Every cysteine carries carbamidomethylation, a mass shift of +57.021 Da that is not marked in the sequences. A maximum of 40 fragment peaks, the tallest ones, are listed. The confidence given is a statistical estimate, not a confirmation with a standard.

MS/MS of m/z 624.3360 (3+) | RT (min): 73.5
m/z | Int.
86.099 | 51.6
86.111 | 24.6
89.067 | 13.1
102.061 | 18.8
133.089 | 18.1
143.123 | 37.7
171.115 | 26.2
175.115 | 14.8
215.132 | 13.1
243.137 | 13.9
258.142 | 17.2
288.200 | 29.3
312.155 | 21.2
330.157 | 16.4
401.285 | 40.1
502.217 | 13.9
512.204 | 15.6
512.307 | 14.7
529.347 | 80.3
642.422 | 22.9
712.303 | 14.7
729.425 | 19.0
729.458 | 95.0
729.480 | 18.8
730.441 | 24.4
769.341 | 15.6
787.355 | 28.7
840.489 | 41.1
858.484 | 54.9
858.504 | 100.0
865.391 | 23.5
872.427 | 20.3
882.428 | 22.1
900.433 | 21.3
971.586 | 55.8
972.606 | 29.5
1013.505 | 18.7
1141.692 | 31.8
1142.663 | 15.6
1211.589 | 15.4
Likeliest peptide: GLDDESLGLLESLQILR
ID confidence: 0.99
Close rivals: none close
Modifications: none
Elemental formula: C81H139N21O29
Monoisotopic mass: 1870.0048 Da
Precursor mass error: -9.9 ppm
Share of listed intensity explained: 64%
Cleavages seen: 10 of 16
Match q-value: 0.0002
Precursor neutral mass: 1869.986 Da
Fragment ions: 86.10 -> L/I immonium, 171.12 -> b2, 258.14 -> a3, 288.20 -> y2, 401.29 -> y3, 512.20 -> b5-H2O, 529.35 -> y4, 642.42 -> y5, 712.30 -> b7-H2O, 729.46 -> y6, 769.34 -> b8-H2O, 787.36 -> b8, 840.49 -> y7-H2O, 858.50 -> y7, 882.43 -> b9-H2O, 900.43 -> b9, 971.59 -> y8, 1013.51 -> b10, 1141.69 -> y10, 1211.59 -> b12-H2O

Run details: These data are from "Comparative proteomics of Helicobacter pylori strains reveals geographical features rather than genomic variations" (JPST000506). Conditions of this sample: organism: Helicobacter pylori. The proteins had been digested by trypsin.